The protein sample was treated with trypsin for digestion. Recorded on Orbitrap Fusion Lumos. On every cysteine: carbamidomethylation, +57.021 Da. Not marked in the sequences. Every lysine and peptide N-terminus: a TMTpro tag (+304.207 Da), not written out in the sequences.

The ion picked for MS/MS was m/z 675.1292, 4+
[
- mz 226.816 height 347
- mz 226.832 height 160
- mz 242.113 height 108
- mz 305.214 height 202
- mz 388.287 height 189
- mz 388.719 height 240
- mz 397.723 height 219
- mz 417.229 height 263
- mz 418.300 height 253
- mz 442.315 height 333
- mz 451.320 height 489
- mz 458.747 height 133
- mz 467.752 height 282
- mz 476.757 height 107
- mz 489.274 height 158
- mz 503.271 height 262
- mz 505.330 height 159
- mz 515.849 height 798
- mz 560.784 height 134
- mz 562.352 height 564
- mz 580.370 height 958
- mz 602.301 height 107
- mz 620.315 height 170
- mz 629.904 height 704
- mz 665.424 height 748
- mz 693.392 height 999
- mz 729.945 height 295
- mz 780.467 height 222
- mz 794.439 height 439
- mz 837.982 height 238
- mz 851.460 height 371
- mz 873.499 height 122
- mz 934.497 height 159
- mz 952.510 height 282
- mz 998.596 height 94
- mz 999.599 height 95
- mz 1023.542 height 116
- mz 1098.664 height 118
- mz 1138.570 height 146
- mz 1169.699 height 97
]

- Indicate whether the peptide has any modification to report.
  No, there is none to report.

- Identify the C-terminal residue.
  Lysine, i.e. K.

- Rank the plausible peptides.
  LSGMTGTADTEAVEFKK
Match confidence: 0.99

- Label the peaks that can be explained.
  451.320 is y1 +K, 442.315 is y2²⁺ +K, 515.849 is y3²⁺ +F, 580.370 is y4²⁺ +E, 629.904 is y5²⁺ +V, 665.424 is y6²⁺ +A, 729.945 is y7²⁺ +E, 780.467 is y8²⁺ +T, 837.982 is y9²⁺ +D, 873.499 is y10²⁺ +A, 418.300 is b1 +L, 505.330 is b2 +S, 562.352 is b3 +G, 693.392 is b4 +M, 794.439 is b5 +T, 851.460 is b6 +G, 952.510 is b7 +T, 1023.542 is b8 +A, 1138.570 is b9 +D, 934.497 is b7-H2O, 305.214 is cleaved tag

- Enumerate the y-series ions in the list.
  y1, y2, y3, y4, y5, y6, y7, y8, y9 and y10.

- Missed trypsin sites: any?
  1 in total, after K16.

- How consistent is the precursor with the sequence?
  Compared with the calculated m/z (675.1292), the error amounts to 0.0 ppm.